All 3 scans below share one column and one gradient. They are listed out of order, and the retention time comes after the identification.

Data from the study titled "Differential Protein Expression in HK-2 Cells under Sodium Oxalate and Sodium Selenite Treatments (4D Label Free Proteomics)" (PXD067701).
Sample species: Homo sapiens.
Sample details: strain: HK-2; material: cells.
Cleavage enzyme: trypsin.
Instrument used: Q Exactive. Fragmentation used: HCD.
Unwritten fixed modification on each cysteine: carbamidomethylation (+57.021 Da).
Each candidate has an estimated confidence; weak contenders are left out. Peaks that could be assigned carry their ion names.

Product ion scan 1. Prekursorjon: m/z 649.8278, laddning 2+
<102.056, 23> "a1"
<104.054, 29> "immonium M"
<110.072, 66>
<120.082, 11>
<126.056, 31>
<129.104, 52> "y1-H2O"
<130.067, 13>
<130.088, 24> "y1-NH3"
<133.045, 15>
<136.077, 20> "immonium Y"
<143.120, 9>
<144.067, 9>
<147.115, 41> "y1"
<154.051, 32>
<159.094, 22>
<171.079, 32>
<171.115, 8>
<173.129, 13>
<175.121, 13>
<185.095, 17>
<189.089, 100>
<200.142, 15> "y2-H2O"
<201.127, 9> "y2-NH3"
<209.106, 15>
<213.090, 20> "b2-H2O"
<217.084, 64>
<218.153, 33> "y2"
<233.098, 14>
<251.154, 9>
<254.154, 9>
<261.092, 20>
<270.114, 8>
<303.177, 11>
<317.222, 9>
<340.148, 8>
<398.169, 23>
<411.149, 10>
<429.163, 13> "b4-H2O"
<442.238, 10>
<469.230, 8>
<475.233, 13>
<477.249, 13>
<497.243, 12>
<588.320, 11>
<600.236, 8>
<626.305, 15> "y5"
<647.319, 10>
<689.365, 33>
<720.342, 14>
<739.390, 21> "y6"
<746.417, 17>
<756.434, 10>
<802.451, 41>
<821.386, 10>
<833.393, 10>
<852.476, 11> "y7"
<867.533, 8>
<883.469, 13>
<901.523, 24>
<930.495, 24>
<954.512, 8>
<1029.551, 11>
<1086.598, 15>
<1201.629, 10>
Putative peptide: ETDTLINYMAK 99%
RT: 46.9 min

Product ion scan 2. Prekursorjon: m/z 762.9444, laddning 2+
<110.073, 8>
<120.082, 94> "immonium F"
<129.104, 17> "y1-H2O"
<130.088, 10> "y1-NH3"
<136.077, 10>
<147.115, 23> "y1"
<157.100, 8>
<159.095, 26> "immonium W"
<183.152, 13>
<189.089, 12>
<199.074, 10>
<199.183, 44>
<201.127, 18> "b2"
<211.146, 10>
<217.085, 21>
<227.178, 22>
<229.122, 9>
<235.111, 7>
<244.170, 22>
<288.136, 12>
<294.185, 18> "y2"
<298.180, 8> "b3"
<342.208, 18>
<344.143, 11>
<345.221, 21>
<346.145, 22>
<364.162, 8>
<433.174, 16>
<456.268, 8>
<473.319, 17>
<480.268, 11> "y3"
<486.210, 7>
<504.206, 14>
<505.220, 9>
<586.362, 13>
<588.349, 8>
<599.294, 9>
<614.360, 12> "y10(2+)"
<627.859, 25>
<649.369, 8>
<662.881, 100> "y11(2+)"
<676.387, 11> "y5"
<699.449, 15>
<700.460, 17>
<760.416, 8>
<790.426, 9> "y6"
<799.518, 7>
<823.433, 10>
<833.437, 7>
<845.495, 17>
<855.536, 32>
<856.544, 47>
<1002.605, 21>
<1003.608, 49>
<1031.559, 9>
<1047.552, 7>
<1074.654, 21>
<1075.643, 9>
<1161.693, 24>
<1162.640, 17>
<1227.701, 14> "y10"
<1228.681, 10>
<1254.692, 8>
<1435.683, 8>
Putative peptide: ISPPLNLNPVWFK 99%
RT: 125.5 min

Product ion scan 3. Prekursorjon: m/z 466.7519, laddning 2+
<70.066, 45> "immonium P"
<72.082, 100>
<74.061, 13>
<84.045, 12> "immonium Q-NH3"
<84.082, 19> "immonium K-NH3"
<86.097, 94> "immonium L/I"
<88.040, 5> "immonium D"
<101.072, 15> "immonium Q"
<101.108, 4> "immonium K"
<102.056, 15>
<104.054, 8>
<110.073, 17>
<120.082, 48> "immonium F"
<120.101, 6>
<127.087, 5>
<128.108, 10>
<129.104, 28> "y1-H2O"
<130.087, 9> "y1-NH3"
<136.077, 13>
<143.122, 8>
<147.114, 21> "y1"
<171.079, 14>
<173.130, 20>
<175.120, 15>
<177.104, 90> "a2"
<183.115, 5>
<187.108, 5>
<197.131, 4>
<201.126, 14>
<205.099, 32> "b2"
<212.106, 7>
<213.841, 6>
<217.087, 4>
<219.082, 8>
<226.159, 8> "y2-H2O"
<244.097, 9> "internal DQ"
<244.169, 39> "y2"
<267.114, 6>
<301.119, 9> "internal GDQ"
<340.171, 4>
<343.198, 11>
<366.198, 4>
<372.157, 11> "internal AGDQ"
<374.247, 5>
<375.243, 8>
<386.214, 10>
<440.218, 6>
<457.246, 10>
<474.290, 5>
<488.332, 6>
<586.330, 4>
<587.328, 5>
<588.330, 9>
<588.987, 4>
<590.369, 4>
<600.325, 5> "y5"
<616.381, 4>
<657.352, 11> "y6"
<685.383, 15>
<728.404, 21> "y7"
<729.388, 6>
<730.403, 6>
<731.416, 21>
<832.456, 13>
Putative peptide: GFAGDQIPK 99%
RT: 20.9 min